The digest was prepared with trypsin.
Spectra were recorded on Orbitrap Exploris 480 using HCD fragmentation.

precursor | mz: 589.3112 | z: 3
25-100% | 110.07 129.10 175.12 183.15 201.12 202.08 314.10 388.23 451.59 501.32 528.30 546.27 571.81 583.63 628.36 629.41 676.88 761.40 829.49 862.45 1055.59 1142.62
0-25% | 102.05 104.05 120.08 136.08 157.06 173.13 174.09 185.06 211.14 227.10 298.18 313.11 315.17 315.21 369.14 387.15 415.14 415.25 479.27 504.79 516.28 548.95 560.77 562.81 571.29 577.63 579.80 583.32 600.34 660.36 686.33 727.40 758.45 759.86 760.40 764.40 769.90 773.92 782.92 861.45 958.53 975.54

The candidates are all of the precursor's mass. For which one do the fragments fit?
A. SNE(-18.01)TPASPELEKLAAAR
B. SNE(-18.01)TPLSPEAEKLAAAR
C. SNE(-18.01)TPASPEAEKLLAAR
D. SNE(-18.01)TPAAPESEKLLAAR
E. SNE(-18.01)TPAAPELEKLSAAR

Best fit: B
Matched ions (b and y): 12 for A, 19 for B, 7 for C, 7 for D and 7 for E.

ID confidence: very likely, 85%
Also possible: SNET(-18.01)PLSPEAEKLAAAR | long shot, 5%
Interpreted peaks under the best match: 571.81 (y11^2+), 676.88 (y13^2+), 528.30 (y10^2+), 1055.59 (y10), 501.32 (y5), 388.23 (y4), 583.63 (precursor-NH3^3+), 1142.62 (y11), 202.08 (b2), 629.41 (y6), 201.12 (int. LS), 183.15 (int. PL-CO), 175.12 (y1), 829.49 (y8), 628.36 (y12^2+), 298.18 (int. PLS), 727.40 (y14^2+), 758.45 (y7), 174.09 (a2), 773.92 (y15-H2O^2+), 211.14 (int. PL), 102.05 (Imm-E), 782.92 (y15^2+), 173.13 (int. LS-CO), 415.25 (y8^2+), 185.06 (b2-NH3), 562.81 (y11-H2O^2+), 958.53 (y9), 315.21 (y6^2+), 313.11 (b3), 227.10 (int. PE)